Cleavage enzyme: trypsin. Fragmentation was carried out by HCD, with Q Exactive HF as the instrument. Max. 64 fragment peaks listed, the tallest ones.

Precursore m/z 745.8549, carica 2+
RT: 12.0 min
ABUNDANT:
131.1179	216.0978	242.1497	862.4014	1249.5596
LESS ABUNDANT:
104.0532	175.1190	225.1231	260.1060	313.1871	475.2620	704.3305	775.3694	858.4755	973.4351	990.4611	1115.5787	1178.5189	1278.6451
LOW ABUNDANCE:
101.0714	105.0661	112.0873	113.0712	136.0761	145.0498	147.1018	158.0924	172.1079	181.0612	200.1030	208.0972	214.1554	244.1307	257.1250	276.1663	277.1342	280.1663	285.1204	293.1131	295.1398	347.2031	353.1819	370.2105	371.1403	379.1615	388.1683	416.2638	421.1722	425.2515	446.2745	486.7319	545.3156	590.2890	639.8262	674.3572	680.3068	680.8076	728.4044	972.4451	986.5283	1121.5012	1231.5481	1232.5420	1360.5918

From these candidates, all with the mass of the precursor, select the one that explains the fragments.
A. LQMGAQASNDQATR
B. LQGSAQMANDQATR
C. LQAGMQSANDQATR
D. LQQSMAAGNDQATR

Choice C (LQAGMQSANDQATR). Matched b and y ions per candidate: 10 for A, 9 for B, 15 for C and 10 for D.

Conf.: very strong, 99%
Labelled peaks: imm. Q 101.0714 | imm. M 104.0532 | imm. R-NH3 112.0873 | y1-NH3 158.0924 | internal-QA-CO 172.1079 | y1 175.1190 | internal-QA 200.1030 | a2 214.1554 | internal-QS 216.0978 | b2-NH3 225.1231 | b2 242.1497 | internal-QAG 257.1250 | internal-MQ 260.1060 | y2 276.1663 | b3 313.1871 | y3 347.2031 | b4-NH3 353.1819 | b4 370.2105 | y4 475.2620 | y9-H2O++ 486.7319 | y5 590.2890 | y13-H2O++ 680.3068 | y13-H2O++ M+1 680.8076 | y6 704.3305 | y7 775.3694 | y8 862.4014 | y9-H2O 972.4451 | y9-NH3 973.4351 | y9 990.4611 | y10 1121.5012 | y11 1178.5189 | y12-H2O 1231.5481 | y12-NH3 1232.5420 | y12 1249.5596 | y13-NH3 1360.5918